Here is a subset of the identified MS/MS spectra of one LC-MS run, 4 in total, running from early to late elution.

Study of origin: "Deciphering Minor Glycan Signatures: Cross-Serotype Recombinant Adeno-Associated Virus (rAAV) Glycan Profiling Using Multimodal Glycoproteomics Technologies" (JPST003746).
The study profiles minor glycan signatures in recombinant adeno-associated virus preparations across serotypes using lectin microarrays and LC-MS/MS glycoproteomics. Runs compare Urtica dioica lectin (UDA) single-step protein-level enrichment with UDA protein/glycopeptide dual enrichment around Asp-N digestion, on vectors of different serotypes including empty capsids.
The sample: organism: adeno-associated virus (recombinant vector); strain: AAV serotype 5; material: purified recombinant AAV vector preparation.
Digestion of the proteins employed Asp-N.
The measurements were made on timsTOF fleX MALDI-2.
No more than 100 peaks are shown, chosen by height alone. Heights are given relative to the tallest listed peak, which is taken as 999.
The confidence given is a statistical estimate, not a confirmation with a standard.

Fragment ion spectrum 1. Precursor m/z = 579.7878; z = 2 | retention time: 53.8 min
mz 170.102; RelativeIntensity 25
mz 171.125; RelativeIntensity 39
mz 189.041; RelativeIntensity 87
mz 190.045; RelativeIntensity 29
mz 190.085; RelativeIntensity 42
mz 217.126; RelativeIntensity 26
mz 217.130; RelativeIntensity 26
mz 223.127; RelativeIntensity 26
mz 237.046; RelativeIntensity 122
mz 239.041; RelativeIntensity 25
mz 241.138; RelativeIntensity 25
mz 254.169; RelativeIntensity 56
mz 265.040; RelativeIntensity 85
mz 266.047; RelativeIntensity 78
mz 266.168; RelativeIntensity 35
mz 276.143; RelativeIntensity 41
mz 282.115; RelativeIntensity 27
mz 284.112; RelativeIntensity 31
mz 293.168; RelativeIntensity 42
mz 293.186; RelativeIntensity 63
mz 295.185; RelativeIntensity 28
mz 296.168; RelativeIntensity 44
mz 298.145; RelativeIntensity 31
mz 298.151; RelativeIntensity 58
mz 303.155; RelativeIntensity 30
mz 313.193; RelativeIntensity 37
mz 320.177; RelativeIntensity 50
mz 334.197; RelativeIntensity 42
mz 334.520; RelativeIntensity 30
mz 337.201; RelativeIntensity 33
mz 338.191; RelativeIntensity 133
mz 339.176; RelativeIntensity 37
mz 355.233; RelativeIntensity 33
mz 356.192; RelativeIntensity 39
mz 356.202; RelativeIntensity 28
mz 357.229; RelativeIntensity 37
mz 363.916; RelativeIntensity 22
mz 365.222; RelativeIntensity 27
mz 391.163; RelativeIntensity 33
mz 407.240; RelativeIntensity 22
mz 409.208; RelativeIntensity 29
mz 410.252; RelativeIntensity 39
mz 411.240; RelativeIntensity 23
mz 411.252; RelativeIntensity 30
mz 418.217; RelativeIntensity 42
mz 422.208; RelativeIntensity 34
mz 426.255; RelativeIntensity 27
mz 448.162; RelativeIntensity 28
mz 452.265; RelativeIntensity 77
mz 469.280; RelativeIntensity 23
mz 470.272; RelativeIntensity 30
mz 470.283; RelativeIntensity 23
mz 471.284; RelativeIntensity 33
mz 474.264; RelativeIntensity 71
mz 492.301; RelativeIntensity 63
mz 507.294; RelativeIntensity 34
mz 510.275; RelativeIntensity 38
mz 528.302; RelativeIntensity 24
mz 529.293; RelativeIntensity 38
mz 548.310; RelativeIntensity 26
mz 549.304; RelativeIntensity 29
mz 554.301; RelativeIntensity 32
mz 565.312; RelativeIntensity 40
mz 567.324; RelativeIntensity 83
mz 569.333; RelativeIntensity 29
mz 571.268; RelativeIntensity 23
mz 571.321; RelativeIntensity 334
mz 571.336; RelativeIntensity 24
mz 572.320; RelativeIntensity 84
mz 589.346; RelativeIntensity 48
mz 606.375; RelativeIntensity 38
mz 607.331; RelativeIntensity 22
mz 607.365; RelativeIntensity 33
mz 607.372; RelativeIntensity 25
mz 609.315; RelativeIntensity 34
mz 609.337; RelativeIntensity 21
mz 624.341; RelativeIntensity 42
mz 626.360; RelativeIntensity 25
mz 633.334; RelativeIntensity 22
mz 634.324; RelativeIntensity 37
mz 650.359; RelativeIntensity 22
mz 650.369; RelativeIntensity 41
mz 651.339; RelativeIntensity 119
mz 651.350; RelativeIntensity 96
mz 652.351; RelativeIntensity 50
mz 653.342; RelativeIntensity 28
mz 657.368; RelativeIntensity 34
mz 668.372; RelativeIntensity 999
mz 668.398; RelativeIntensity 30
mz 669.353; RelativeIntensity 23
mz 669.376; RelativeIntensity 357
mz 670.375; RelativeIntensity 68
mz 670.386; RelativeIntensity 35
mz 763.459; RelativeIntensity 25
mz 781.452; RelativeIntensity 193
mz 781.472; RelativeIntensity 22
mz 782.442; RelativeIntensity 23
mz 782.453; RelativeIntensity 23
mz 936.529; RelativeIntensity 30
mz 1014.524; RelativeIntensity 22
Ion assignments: y4 at 474.264 | y5 +P at 571.321 | y6 +P at 668.372 | y7 +L at 781.452 | y3-NH3 at 356.192 | y5-NH3 at 554.301 | y6-H2O at 650.359 | y6-NH3 at 651.350 | y7-H2O at 763.459 | parent-NH3^2+ at 571.268 | PPTR internal at 452.265 | y5 iso1 at 572.320 | y6-NH3 iso1 at 652.351 | y6 iso1 at 669.376 | y6 iso2 at 670.375 | y7 iso1 at 782.453
Likeliest peptide: DC[+45.9877]ILPPTRPT (confidence 90%)

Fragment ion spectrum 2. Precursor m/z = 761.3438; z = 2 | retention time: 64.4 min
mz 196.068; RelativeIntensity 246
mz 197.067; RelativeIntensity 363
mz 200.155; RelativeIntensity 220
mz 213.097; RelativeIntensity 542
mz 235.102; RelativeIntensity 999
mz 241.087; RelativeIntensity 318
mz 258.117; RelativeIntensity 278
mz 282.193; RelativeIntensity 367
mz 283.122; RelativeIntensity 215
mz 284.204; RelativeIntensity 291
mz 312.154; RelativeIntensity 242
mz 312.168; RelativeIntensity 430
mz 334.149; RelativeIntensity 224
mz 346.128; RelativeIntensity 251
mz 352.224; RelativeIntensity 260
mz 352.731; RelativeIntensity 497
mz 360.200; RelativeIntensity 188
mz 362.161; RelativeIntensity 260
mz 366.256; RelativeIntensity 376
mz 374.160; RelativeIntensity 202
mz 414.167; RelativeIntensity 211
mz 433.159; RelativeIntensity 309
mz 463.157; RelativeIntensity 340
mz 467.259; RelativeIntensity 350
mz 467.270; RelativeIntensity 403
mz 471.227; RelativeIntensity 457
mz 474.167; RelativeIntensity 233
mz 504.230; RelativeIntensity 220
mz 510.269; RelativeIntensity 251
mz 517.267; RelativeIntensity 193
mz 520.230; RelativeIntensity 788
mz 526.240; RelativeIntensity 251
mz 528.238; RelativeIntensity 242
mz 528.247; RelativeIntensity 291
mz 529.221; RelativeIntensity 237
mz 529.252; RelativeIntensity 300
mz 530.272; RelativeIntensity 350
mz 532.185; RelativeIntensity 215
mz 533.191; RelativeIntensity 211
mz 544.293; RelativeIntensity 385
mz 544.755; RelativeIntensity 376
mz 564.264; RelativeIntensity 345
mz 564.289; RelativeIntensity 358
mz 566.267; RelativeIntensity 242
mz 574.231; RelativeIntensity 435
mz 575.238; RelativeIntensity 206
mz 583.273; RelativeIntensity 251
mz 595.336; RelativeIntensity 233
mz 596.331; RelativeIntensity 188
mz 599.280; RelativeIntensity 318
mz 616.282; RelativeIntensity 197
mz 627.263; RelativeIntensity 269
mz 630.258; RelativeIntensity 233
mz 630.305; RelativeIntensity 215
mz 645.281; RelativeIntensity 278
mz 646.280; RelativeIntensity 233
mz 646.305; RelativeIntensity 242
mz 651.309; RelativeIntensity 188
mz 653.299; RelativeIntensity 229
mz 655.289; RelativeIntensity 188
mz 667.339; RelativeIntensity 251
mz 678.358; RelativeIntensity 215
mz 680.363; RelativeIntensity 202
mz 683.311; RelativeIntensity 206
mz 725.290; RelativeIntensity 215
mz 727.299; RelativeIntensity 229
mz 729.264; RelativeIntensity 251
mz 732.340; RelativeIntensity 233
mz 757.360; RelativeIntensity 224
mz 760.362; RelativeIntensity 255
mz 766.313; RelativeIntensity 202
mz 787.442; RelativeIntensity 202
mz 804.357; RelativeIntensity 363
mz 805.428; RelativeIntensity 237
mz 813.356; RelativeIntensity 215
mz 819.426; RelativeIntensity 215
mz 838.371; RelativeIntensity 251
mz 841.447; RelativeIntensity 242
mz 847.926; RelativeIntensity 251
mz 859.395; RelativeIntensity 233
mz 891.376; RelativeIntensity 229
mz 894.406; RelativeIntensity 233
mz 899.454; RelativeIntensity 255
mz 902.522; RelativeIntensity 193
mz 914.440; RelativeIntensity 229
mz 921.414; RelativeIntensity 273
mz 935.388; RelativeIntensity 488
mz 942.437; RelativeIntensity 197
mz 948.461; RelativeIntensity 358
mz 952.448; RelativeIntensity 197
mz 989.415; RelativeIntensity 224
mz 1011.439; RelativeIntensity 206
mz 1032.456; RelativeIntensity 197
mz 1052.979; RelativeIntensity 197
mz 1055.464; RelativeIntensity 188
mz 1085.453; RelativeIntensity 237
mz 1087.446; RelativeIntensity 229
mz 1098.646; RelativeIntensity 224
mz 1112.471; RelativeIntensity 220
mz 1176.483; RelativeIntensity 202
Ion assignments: y8 at 948.461 | b3 +DPV at 312.154 | b5 +C[+45.9877]L at 574.231 | b6 +A at 645.281 | y7-H2O at 859.395 | y11-H2O^2+ at 646.305 | b6-H2O at 627.263 | b5 iso1 at 575.238 | b6 iso1 at 646.280
Likeliest peptide: DPVC[+45.9877]LAKM[+15.9949]YYSAV (confidence 90%)

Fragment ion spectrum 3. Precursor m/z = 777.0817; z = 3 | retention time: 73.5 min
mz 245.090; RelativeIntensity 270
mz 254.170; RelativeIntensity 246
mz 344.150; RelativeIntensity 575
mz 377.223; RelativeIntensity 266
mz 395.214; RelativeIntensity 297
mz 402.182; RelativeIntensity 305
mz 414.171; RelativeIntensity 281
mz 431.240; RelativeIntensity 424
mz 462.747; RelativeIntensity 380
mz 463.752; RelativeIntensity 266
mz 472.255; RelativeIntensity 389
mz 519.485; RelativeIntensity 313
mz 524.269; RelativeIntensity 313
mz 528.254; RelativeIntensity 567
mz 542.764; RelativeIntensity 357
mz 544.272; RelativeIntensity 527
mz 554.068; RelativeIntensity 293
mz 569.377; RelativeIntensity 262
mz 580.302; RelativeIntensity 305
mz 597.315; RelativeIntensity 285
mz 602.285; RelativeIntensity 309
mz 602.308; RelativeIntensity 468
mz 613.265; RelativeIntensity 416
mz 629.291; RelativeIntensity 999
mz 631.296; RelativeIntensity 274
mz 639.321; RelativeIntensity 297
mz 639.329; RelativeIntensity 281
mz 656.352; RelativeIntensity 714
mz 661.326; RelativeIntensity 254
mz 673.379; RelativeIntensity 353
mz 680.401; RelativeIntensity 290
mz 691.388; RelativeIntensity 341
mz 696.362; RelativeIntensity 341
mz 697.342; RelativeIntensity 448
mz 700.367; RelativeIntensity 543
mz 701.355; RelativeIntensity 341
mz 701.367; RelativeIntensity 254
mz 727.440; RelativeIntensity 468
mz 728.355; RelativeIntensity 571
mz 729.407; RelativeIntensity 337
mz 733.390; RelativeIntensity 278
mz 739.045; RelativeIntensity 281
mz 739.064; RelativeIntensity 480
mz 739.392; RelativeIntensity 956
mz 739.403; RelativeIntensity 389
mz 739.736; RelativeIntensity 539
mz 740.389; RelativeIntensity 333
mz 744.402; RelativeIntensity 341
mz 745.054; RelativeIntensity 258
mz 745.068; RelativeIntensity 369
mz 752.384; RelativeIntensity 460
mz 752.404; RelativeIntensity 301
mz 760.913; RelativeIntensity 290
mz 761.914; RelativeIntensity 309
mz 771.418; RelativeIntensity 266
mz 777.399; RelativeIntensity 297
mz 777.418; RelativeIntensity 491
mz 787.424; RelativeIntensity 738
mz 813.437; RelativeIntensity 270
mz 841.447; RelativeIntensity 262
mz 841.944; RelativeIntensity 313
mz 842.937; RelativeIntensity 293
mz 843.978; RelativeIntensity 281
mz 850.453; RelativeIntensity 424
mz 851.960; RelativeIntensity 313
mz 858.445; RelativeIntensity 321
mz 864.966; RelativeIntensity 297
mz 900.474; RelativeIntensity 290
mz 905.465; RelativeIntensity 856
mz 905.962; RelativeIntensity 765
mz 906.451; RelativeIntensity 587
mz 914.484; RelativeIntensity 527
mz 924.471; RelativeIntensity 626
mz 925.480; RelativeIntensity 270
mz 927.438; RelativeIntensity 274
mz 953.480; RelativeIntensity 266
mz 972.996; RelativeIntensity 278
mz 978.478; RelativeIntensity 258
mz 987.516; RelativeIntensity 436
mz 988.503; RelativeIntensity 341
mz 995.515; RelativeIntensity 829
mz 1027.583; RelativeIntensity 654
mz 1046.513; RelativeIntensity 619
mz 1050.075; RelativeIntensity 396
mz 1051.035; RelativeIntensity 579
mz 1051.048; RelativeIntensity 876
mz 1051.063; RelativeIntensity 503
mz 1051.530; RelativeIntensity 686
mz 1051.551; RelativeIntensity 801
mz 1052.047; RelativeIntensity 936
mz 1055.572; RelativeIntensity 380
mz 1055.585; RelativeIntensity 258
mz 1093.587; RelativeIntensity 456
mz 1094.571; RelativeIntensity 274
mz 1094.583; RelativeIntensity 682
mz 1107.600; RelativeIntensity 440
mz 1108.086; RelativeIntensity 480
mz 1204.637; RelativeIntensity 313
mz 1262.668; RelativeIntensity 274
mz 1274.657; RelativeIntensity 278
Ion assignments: y10 at 1274.657 | b3 +DEV at 344.150 | b5 +ER at 629.291 | b6 +V at 728.355 | b7 +I at 841.447 | b9 +TI at 1055.572 | b15^2+ at 905.465 | b17^2+ +YK at 1051.048 | b18^2+ +I at 1107.600 | b8-H2O at 924.471 | b8-H2O^2+ at 462.747 | b16-NH3^2+ at 978.478 | a6 at 700.367 | a9 at 1027.583 | parent-NH3^3+ at 771.418 | a6 iso1 at 701.367 | b15^2+ iso1 at 905.962 | b8-H2O iso1 at 925.480 | b17^2+ iso1 at 1051.551 | b17^2+ iso2 at 1052.047
Likeliest peptide: DEVERVITIMQNPRQYKIP (confidence 90%)

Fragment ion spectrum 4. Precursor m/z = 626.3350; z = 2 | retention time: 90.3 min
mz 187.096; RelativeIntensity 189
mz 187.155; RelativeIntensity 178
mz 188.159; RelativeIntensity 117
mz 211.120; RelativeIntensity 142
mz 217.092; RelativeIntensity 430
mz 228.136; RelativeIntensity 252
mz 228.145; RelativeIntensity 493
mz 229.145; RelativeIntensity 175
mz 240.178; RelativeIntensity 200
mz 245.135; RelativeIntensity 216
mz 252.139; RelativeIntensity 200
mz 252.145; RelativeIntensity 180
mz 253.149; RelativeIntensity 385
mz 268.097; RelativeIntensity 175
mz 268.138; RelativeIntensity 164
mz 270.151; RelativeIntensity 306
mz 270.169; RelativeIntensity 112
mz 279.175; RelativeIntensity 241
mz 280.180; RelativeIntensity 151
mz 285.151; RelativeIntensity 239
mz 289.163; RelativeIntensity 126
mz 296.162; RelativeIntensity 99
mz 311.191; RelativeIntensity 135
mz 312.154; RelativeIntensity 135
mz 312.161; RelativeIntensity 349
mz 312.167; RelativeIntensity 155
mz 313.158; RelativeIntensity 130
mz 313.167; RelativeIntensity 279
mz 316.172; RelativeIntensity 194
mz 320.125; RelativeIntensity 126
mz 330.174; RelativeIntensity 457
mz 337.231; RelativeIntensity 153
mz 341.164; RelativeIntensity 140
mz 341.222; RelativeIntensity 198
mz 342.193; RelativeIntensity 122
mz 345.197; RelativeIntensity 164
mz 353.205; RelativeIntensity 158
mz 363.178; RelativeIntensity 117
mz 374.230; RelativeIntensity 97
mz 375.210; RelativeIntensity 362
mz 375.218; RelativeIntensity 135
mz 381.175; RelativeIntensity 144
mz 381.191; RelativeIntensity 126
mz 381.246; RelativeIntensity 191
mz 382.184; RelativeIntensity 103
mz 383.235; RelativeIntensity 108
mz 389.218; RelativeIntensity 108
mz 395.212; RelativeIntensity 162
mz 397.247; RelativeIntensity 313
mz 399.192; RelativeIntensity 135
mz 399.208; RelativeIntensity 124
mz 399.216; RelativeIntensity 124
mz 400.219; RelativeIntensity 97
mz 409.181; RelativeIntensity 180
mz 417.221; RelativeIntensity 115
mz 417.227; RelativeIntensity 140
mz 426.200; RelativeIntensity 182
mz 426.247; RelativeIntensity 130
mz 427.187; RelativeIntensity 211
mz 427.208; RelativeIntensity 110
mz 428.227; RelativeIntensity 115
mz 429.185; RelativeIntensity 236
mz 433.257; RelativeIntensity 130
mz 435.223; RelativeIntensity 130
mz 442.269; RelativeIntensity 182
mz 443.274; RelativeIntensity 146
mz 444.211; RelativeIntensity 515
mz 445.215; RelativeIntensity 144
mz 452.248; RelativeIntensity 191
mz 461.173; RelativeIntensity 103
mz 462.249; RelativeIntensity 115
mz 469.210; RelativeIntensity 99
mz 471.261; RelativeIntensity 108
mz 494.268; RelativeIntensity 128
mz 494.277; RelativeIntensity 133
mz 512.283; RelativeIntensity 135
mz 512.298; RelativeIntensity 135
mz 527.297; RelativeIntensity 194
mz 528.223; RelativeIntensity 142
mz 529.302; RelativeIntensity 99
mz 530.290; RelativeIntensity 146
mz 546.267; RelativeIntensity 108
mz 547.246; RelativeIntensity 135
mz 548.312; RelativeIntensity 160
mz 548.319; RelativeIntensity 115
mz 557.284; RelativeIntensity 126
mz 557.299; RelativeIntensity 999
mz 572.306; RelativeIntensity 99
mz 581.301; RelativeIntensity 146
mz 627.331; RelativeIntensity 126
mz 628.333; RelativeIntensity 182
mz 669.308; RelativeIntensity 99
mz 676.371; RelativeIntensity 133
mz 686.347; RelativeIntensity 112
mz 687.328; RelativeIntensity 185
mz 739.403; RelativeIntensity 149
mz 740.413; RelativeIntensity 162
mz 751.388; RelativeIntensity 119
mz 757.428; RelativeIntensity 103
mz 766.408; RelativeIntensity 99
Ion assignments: y2 +LF at 279.175 | y5 +PAT at 548.312 | b4 at 444.211 | b5 +L at 557.299 | y5-H2O at 530.290 | b3-H2O at 312.154 | b4-H2O at 426.200 | b4-NH3 at 427.187 | b6-H2O at 686.347 | b6-NH3 at 687.328 | a5 at 529.302 | b4 iso1 at 445.215
Likeliest peptide: DTINLFPATLF (confidence 90%)